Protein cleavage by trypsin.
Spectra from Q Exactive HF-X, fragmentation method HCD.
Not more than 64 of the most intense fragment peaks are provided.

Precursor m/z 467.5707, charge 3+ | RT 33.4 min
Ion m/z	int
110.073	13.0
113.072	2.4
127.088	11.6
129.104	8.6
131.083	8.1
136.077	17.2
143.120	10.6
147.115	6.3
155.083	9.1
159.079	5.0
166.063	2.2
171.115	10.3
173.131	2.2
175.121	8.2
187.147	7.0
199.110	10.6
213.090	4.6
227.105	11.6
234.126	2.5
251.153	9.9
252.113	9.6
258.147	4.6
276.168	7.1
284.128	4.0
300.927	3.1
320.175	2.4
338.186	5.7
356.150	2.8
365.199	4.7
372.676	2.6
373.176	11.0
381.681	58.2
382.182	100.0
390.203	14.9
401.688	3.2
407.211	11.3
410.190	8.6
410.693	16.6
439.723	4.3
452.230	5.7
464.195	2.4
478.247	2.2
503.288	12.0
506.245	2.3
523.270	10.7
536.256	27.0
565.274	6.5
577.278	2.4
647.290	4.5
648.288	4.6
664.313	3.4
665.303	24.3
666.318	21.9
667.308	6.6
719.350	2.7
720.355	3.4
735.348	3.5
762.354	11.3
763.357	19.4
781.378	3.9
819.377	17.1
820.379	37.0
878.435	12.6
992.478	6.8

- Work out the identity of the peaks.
  y(1) = 147.115; y(3) = 390.203; y(4) = 503.288; y(6) = 781.378; y(7) = 878.435; y(7)(2+) = 439.723; y(8) = 992.478; y(9)(2+) = 565.274; b(2) = 159.079; b(5) = 523.270; b(7) = 735.348; y(1)-H2O = 129.104; y(2)-H2O = 258.147; y(3)-NH3 = 373.176; a(2) = 131.083; SLH-H2O internal = 320.175; SLH internal = 338.186; LHN internal = 365.199; SLHN internal = 452.230; HNPD internal = 464.195; imm H = 110.073; imm Y = 136.077

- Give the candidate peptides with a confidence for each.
  #1 ASLHNPDYLNEK (99%)
Further peaks fit a co-eluting peptide: LGPEEMTR/2 at m/z 466.74, with b(2) = 171.115; y(1) = 175.121; y(2) = 276.168; y(3) = 407.211; y(4) = 536.256; y(5) = 665.303; y(6) = 762.354; y(7) = 819.377